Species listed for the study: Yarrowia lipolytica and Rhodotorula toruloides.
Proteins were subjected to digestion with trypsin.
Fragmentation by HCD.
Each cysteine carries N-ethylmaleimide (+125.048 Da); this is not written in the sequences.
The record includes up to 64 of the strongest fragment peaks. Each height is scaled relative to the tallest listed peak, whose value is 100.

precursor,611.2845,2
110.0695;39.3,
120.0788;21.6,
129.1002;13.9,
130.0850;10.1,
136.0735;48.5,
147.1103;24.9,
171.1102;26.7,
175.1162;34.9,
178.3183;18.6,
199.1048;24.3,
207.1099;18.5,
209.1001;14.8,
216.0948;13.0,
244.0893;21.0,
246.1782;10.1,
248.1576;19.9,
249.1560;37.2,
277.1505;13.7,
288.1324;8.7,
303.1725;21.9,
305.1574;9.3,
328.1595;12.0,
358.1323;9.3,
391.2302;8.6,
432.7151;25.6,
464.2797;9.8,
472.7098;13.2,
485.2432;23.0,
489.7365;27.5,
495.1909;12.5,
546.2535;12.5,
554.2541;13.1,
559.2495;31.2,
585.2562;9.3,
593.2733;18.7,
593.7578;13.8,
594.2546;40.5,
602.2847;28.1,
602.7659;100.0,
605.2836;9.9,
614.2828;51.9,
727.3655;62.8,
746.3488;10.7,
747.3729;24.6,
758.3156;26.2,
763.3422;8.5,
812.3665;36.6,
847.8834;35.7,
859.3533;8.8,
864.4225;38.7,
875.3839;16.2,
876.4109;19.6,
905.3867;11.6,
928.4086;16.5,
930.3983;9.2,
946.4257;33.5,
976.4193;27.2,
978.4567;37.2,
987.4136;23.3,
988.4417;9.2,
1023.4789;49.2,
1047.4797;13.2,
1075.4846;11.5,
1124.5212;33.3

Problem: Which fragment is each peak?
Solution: [(175.1162, "y1"), (485.2432, "y3"), (614.2828, "y4"), (727.3655, "y5"), (864.4225, "y6"), (432.7151, "y6^2+"), (978.4567, "y7"), (489.7365, "y7^2+"), (554.2541, "y8^2+"), (244.0893, "b2"), (358.1323, "b3"), (495.1909, "b4"), (305.1574, "y2-NH3"), (216.0948, "a2"), (602.7659, "parent-NH3^2+"), (110.0695, "immonium H"), (120.0788, "immonium F"), (136.0735, "immonium Y")]

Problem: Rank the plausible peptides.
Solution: NENHLEYFR, probability 99%